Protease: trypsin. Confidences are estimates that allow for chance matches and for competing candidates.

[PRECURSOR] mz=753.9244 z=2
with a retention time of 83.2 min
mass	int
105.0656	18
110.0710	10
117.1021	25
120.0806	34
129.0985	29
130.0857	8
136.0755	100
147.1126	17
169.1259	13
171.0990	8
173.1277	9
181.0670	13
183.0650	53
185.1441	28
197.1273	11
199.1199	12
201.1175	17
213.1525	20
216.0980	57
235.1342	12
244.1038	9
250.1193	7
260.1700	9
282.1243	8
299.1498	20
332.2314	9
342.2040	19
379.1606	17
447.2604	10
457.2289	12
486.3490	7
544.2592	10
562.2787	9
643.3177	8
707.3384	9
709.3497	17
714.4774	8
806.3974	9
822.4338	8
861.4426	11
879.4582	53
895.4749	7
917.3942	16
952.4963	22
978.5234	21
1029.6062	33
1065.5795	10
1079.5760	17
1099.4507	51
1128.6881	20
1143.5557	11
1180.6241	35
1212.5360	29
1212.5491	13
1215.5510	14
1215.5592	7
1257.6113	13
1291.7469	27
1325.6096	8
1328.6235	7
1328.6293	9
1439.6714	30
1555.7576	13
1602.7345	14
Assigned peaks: 147.1126 (y(1) +K) | 714.4774 (y(6)) | 1029.6062 (y(9) +DSI) | 1128.6881 (y(10) +V) | 1291.7469 (y(11) +Y) | 216.0980 (b(2) +SQ) | 379.1606 (b(3) +Y) | 130.0857 (y(1)-NH3) | 342.2040 (IID internal) | 136.0755 (imm Y)
Proposed sequence: SQYVDSIIDILIK
Match confidence: medium, 80%
Measured neutral mass: 1505.834 Da